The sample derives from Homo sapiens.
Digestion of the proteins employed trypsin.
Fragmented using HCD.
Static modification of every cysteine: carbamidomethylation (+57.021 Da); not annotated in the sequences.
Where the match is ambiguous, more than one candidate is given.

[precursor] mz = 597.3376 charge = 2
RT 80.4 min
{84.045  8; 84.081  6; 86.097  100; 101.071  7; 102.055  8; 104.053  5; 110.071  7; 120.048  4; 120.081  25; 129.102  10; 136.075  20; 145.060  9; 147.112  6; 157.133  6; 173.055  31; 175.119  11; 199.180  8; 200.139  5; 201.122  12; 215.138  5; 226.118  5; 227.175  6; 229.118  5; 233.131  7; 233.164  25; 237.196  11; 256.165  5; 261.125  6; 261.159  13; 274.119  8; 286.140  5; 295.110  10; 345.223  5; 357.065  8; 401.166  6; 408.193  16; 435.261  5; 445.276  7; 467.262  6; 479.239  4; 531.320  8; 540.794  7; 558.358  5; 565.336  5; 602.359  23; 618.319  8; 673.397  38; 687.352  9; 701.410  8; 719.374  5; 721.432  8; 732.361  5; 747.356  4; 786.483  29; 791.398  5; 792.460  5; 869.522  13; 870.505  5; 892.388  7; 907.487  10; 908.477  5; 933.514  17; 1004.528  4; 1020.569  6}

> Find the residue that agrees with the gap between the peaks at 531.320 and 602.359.
For a gap of 71.039, the match is alanine (A), with residue mass 71.037.

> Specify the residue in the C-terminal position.
Residue: arginine (R).

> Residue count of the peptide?
It contains 11 residues.

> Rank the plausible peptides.
IFM(ox)LAASVGIR (99%)

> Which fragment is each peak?
175.119 y1
345.223 y3
531.320 y5
602.359 y6
673.397 y7
786.483 y8
933.514 y9
467.262 y9 2+
540.794 y10 2+
261.159 b2
408.193 b3
869.522 y9-CH4SO
435.261 y9-CH4SO 2+
233.164 a2
565.336 prec-CH4SO 2+
233.131 M(ox)L-CO internal
256.165 LAA internal
261.125 M(ox)L internal
295.110 FM(ox) internal
86.097 L/I immonium
104.053 M immonium
120.081 F immonium